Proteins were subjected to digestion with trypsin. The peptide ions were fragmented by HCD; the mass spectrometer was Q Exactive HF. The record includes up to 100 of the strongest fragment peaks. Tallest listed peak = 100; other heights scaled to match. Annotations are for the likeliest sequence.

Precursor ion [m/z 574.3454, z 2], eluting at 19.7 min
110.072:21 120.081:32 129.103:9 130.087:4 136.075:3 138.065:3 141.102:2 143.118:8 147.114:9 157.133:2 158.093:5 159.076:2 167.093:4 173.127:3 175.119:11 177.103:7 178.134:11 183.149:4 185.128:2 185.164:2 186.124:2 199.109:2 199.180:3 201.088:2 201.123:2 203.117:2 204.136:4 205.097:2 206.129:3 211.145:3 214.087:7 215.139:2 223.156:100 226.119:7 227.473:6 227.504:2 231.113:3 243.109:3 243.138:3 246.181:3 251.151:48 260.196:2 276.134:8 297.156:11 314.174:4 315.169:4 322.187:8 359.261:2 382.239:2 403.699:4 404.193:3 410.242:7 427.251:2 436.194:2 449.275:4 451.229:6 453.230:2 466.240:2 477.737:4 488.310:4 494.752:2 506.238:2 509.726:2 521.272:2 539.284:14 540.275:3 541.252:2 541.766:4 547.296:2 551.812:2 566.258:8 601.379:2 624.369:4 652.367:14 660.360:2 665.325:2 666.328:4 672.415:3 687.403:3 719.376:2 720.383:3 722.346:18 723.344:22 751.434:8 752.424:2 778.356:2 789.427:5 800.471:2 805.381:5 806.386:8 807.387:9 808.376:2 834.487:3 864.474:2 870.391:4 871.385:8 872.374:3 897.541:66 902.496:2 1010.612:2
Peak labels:
147.114 y1 +K
246.181 y2 +V
359.261 y3 +L
488.310 y4 +E
897.541 y8
449.275 y8^2
1010.612 y9 +I
251.151 b2 +HI
547.296 b5 +PQA
789.427 b7 +LE
902.496 b8 +L
129.103 y1-H2O
130.087 y1-NH3
322.187 b6-NH3^2
223.156 a2
157.133 internal AL-CO
183.149 internal IP-CO
185.128 internal AL
211.145 internal IP
226.119 internal PQ
297.156 internal PQA
314.174 internal ALE
410.242 internal IPQA
539.284 internal PQALE
652.367 internal PQALEL
110.072 imm(H)
Suggested sequence: HIPQALELVK, high, 99%
Elemental formula: C53H90N14O14; Monoisotopic mass: 1146.6761 Da; Bonds covered: 7 of 9; Stretches of unproven order: P3-A5